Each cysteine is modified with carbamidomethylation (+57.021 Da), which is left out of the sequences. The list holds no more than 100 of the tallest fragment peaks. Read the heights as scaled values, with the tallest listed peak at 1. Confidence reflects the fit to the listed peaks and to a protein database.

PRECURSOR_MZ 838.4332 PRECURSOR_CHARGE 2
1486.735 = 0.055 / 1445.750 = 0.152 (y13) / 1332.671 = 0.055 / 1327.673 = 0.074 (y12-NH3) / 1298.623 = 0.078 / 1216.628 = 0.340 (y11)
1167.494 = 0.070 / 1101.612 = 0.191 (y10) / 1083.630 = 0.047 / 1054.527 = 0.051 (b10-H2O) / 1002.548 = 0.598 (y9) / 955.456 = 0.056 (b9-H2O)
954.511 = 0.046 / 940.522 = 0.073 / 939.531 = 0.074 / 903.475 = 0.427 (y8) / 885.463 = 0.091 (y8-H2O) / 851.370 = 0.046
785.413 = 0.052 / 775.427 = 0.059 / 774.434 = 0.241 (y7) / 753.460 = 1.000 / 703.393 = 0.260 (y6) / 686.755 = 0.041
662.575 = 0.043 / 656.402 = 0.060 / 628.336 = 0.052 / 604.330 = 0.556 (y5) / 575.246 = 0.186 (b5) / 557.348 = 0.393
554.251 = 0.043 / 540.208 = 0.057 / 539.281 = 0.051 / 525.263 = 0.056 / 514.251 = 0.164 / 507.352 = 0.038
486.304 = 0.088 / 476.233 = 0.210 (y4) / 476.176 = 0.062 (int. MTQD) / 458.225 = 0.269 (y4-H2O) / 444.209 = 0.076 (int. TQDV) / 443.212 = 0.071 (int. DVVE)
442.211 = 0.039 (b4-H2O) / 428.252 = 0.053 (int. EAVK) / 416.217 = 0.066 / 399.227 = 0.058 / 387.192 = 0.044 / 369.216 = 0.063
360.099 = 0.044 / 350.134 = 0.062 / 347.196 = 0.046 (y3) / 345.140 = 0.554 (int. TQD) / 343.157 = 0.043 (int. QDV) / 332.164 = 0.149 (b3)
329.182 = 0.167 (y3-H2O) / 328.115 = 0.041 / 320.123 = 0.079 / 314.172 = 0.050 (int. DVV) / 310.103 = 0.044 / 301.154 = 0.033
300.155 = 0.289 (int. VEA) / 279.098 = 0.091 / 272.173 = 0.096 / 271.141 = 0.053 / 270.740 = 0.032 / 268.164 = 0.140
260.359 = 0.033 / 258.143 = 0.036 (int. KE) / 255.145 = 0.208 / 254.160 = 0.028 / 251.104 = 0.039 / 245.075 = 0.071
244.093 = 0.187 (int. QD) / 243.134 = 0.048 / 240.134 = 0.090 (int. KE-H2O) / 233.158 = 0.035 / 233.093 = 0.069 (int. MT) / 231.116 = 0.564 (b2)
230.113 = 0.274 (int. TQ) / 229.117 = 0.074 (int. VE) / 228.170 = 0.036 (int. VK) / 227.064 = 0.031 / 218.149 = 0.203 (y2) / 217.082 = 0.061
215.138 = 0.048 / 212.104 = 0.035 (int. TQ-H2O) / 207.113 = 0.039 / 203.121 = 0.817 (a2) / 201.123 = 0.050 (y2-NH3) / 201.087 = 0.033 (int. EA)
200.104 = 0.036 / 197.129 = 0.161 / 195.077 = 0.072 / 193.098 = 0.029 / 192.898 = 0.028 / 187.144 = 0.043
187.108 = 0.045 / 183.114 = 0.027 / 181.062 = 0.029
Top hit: VMTQDVVEAVKEEAK (0.99)
Calculated mass: 1674.8498 Da | Matched intensity: 62% | Bonds covered: 12 of 14 | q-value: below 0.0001 | Protein's organism: Leishmania mexicana | Observed mass: 1674.852 Da | Residues the ladder does not order: V1-M2, A14-K15

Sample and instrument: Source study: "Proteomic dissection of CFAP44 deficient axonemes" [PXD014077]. Sampled organism(s): Leishmania mexicana MHOM/GT/2001/U1103. The sample: strain: MHOM/GT/2001/U1103 Cas9 T7; material: flagellar skeletons (axonemes) of promastigotes; genotype: parental (Cas9 T7); extract: detergent- and salt-insoluble flagellar skeleton fraction. The peptides result from digestion with trypsin. Note that the data were acquired on Q Exactive with HCD fragmentation.